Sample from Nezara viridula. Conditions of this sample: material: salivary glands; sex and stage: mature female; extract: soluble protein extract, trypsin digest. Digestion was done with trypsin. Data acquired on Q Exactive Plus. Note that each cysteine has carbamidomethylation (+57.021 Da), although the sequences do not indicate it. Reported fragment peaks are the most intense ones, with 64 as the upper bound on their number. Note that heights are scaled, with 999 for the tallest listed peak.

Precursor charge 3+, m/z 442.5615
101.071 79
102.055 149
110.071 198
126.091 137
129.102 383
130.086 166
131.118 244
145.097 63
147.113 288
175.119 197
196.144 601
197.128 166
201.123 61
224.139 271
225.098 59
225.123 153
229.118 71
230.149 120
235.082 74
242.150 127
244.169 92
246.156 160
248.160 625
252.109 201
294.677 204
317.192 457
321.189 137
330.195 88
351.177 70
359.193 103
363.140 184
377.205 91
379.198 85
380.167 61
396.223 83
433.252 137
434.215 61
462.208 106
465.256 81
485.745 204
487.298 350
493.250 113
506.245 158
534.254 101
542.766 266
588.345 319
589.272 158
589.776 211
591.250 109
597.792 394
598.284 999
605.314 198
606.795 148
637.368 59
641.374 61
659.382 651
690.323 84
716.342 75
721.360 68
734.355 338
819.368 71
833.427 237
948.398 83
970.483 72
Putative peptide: LQNHVEVEETK
Conf.: 0.99
Close rivals: none found
Modifications: none
Elemental formula: C56H92N16O21
Mass error: +0.3 ppm
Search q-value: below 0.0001
Protein's organism: Nezara viridula
Assignments:
598.284,y10-NH3++
248.160,y2
597.792,y10-H2O++
129.102,y1-H2O
734.355,y6
147.113,y1
224.139,b2-H2O
542.766,y9++
833.427,y7
485.745,y8++
252.109,NH internal
110.071,imm. H
605.314,y5
130.086,y1-NH3
506.245,y4
225.123,b2-NH3
102.055,imm. E
606.795,y10++
242.150,b2
230.149,y2-H2O
493.250,b4
359.193,y3-H2O
534.254,y9-NH3++
377.205,y3
465.256,a4
101.071,imm. Q
716.342,y6-H2O
970.483,y8
229.118,VE internal
351.177,NHV internal
721.360,b6
380.167,QNH internal
201.123,VE-CO internal